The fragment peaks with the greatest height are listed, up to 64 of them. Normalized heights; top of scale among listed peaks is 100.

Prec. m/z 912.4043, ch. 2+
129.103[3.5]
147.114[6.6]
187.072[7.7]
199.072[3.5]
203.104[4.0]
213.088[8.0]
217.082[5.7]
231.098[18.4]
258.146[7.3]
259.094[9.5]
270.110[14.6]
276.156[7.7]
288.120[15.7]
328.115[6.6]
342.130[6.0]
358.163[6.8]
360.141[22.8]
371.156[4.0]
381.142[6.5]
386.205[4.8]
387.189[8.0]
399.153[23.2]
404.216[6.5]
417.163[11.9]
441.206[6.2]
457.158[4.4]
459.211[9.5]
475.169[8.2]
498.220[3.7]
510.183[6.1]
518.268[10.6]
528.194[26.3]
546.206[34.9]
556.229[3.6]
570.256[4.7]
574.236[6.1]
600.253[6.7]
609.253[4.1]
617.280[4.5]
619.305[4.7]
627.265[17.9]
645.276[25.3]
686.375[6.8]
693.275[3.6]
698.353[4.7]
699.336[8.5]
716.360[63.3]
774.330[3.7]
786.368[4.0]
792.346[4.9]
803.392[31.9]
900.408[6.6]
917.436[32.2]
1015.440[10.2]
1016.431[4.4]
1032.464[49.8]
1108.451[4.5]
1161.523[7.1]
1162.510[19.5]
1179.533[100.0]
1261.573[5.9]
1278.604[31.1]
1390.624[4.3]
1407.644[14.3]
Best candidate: ADTEEVFN(deam)NSPTNQEK
Estimated probability: 0.98
Chemical formula: C75H114N20O33
Explained intensity: 90%
Protein: Probable methyltransferase-like protein 25 (METTL25, Q8N6Q8)
Species: Homo sapiens
Precursor neutral mass: 1822.794 Da
What each peak is: 129.10: y1-H2O, 147.11: y1, 187.07: b2, 199.07: internal-DT-H2O, 203.10: internal-TE-CO, 213.09: internal-TE-H2O, 217.08: internal-DT, 231.10: internal-TE, 258.15: y2-H2O, 259.09: internal-EE, 270.11: b3-H2O, 276.16: y2, 288.12: b3, 342.13: internal-TEE-H2O, 358.16: internal-EEV, 360.14: internal-TEE, 386.21: y3-H2O, 387.19: y3-NH3, 399.15: b4-H2O, 404.22: y3, 417.16: b4, 459.21: internal-TEEV, 475.17: internal-DTEE, 528.19: b5-H2O, 546.21: b5, 570.26: internal-PTNQE, 617.28: a6, 619.31: y5, 627.27: b6-H2O, 645.28: b6, 698.35: y6-H2O, 699.34: y6-NH3, 716.36: y6, 774.33: b7-H2O, 786.37: y7-NH3, 792.35: b7, 803.39: y7, 900.41: y8-NH3, 917.44: y8, 1015.44: y9-NH3, 1032.46: y9, 1108.45: b10, 1161.52: y10-H2O, 1162.51: y10-NH3, 1179.53: y10, 1261.57: y11-NH3, 1278.60: y11, 1390.62: y12-NH3, 1407.64: y12

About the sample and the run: The sample analysed here came from Homo sapiens. Proteins were digested with trypsin. Which fragmentation method? HCD.